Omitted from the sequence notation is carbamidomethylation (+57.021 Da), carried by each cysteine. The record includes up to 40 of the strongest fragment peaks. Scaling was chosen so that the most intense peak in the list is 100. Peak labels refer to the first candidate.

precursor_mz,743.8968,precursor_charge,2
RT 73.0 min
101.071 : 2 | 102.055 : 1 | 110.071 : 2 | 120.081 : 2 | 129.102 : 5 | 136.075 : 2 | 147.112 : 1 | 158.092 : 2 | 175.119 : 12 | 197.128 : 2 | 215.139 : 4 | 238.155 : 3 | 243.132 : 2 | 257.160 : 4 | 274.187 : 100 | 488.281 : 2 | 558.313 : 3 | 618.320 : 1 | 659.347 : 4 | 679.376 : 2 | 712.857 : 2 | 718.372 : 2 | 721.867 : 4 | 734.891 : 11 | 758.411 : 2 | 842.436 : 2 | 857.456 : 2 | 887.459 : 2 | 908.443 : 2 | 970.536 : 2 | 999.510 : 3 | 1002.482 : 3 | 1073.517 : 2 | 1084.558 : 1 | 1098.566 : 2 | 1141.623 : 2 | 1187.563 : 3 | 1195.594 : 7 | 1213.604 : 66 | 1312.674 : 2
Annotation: 175.119 y1 +R | 274.187 y2 +V | 488.281 y4 +VD | 718.372 y6 +TE | 558.313 y9++ +QLR | 679.376 y11++ +LE | 243.132 b2 +EL | 999.510 b8 | 1213.604 b10 +VD | 1312.674 b11 +V | 158.092 y1-NH3 | 257.160 y2-NH3 | 970.536 y8-NH3 | 1195.594 b10-H2O | 102.055 a1 | 215.139 a2 | 734.891 prec-H2O++ | 101.071 Q immonium
Candidates:
1) ELEQLRTEVDVR: 0.99
Modified residues: none
Precursor mass error: +0.2 ppm
Explained intensity: 81%
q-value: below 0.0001
Observed mass: 1485.779 Da
Order taken from the database: Q4-R6, T7-E8, V9-D10

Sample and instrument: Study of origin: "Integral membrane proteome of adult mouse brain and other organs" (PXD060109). Sample: Mus musculus. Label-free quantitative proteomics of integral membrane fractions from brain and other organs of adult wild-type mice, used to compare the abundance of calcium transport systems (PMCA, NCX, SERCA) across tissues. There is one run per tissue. The sample: genotype: wild type; material: lung; extract: integral membrane fraction (carbonate-extracted); time: adult. The protease here was trypsin.